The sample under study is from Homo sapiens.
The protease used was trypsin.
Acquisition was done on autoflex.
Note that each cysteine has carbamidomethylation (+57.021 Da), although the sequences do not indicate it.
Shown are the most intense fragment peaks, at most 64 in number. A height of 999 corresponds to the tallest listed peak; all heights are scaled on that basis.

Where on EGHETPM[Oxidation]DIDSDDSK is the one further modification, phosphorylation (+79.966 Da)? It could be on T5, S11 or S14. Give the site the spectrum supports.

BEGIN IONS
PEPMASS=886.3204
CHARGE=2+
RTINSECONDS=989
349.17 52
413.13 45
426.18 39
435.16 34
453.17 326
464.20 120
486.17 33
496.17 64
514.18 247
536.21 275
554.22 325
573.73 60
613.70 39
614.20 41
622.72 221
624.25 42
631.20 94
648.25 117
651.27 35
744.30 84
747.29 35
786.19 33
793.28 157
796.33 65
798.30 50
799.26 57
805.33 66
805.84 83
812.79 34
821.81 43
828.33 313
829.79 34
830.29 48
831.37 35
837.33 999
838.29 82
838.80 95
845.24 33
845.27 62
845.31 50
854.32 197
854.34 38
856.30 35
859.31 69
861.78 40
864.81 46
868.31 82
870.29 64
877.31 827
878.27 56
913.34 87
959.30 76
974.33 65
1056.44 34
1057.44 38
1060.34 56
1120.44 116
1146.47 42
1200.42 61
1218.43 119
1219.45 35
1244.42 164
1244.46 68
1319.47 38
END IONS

The signal assigned to y3 at 349.17 and y4 at 464.20 is compatible with S11 and not with S14. The observation of b5 at 554.22, y5 at 631.20 and y10 at 1218.43 is consistent with S11 and inconsistent with T5. S11 bears the modification, and the peptide is EGHETPM[Oxidation]DIDS[Phospho]DDSK.

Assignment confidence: very likely
Alternatives: EGHETPM[Oxidation]DIDSDDS[Phospho]K (long shot)
Marked peaks, taking the likeliest candidate: y3 = 349.17, b4-H2O = 435.16, b4 = 453.17, y4 = 464.20, b5-H2O = 536.21, b5 = 554.22, y5 = 631.20, y6-H3PO4 = 648.25, b6 = 651.27, y13-H3PO4(2+) = 744.30, y13(2+) = 793.28, b7 = 798.30, y14-H2O(2+) = 812.79, y14(2+) = 821.81, precursor-H3PO4(2+) = 837.33, precursor-CH4SO(2+) = 854.32, y7 = 859.31, precursor-H2O(2+) = 877.31, b8 = 913.34, y8 = 974.33, y10-H3PO4 = 1120.44, y10-H2O = 1200.42, y10 = 1218.43, y11 = 1319.47